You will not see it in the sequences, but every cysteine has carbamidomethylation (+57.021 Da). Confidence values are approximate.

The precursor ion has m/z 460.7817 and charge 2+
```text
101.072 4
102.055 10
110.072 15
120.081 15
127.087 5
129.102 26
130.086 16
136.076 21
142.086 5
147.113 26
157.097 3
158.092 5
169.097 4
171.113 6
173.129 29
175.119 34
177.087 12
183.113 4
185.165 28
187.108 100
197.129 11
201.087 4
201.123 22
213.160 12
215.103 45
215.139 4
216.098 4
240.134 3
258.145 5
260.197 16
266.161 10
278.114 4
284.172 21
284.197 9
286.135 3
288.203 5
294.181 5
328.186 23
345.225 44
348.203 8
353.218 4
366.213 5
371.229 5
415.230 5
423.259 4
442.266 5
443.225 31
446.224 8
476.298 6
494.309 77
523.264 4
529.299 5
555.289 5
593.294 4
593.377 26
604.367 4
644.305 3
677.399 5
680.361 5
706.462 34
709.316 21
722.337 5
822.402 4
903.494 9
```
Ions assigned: [(147.113, "y1"), (284.172, "y2"), (494.309, "y4"), (593.377, "y5"), (706.462, "y6"), (215.103, "b2"), (328.186, "b3"), (129.102, "y1-H2O"), (130.086, "y1-NH3"), (266.161, "y2-H2O"), (476.298, "y4-H2O"), (345.225, "y6-NH3++"), (187.108, "a2"), (185.165, "int VL-CO"), (197.129, "int VP"), (213.160, "int VL"), (348.203, "int PLH"), (110.072, "immonium H")]
Peptide: DVLVPLHK
Probability correct: 0.95
Modifications: none; Molecular formula: C43H73N11O11; Precursor mass error: -0.3 ppm; Matched intensity: 58%; Cleavages seen: 5 of 7; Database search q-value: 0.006; Measured neutral mass: 919.549 Da

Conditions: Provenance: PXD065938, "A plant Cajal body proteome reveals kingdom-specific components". Species of origin: Nicotiana benthamiana. Sample conditions: material: leaf; extract: streptavidin-enriched biotinylated proteins; treatment: biotin labelling; method: Q Exactive HF, top7; pooled peak list. For digestion, trypsin was used. Fragments with a clear isotope pattern were recalculated as singly charged ions.